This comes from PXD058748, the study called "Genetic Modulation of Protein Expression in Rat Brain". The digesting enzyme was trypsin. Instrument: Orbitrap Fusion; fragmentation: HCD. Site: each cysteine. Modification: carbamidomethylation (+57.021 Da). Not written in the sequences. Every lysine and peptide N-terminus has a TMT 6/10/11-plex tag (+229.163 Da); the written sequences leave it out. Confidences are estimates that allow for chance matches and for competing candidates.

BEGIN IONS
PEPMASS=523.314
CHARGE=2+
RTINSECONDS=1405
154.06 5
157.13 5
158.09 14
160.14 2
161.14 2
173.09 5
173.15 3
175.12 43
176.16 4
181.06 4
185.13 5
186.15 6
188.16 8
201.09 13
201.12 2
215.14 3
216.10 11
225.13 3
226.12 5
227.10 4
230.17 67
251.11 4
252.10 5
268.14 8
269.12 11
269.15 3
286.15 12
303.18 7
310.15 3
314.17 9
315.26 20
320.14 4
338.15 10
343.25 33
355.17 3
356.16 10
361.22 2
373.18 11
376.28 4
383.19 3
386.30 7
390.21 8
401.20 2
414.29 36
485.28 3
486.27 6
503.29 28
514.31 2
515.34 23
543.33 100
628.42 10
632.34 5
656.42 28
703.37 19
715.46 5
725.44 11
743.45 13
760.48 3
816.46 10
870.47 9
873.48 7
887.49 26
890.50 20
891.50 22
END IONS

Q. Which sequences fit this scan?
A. LAELSQR, probability 0.99

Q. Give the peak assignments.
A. {"y1-NH3": 158.09, "internal-AE-CO": 173.09, "y1": 175.12, "internal-AE": 201.09, "internal-LS": 201.12, "internal-SQ": 216.10, "cleaved tag": 230.17, "y2-NH3": 286.15, "y2": 303.18, "internal-AEL": 314.17, "a1": 315.26, "b1": 343.25, "y3-NH3": 373.18, "a2": 386.30, "y3": 390.21, "internal-AELS": 401.20, "b2": 414.29, "y4-H2O": 485.28, "y4-NH3": 486.27, "y4": 503.29, "p-H2O²⁺": 514.31, "a3": 515.34, "b3": 543.33, "a4": 628.42, "y5": 632.34, "b4": 656.42, "y6": 703.37, "a5": 715.46, "b5-H2O": 725.44, "b5": 743.45}

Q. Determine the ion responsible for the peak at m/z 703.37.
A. The peak at m/z 703.37 is the ion y6, which here means the last 6 residues (AELSQR), charge 1+.

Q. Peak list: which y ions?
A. y1, y2, y3, y4, y5 and y6.

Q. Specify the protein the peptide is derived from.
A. Microtubule-actin cross-linking factor 1 (Macf1, D3ZHV2), residues 2128 to 2134.